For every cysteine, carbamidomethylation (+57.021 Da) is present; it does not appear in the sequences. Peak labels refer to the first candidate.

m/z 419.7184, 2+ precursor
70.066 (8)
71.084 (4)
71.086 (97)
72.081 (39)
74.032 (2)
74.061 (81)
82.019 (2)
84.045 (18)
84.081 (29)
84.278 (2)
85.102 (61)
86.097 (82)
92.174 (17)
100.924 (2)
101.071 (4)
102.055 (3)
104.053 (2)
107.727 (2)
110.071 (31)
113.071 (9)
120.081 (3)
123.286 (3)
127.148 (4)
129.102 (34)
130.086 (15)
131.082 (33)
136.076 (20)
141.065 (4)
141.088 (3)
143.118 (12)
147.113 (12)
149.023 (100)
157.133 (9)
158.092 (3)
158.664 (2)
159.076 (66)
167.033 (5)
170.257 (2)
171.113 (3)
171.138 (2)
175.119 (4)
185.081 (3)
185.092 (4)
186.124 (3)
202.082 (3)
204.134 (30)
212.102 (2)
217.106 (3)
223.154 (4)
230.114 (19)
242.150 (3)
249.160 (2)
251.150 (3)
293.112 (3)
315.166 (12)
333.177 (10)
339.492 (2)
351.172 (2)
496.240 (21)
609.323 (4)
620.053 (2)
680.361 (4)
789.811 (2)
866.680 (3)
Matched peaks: y1 = 147.113, y2 = 204.134, y3 = 333.177, y4 = 496.240, y5 = 609.323, y6 = 680.361, b2 = 159.076, b3 = 230.114, y1-H2O = 129.102, y1-NH3 = 130.086, y2-H2O = 186.124, y3-H2O = 315.166, b2-H2O = 141.065, b3-H2O = 212.102, a1 = 74.061, a2 = 131.082, internal GAL = 242.150, internal YE = 293.112, imm(E-H2O) = 84.045, imm(K-NH3) = 84.081, imm(L/I) = 86.097, imm(E) = 102.055, imm(Y) = 136.076
Putative peptide: TGALYEGK, probability 99%
Chemical formula: C37H59N9O13
Theoretical neutral mass: 837.4232 Da
Explained intensity: 52%
Cleavages seen: 6 of 7
From protein: Argininosuccinate synthase (argG, B6EMN8)
Residues: 84-91
Species: Aliivibrio salmonicida
Neutral mass: 837.422 Da

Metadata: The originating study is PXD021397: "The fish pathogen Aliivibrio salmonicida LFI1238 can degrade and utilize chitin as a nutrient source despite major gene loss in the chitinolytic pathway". Sample from Aliivibrio salmonicida LFI1238. Cultures in minimal medium with 1% beta-chitin harvested at mid-exponential phase; supernatant, pellet and chitin-bound fractions; BugBuster lysis, TCA precipitation, short SDS-gel cleanup, in-gel trypsin digestion, C18 ZipTip; label-free LC-MS/MS on Q Exactive. Experimental condition: strain: LFI1238; medium: minimal medium with 1% beta-chitin as sole carbon source; time: mid-exponential phase. Proteolysis was carried out with trypsin. Fragment spectra were generated by HCD and measured on Q Exactive.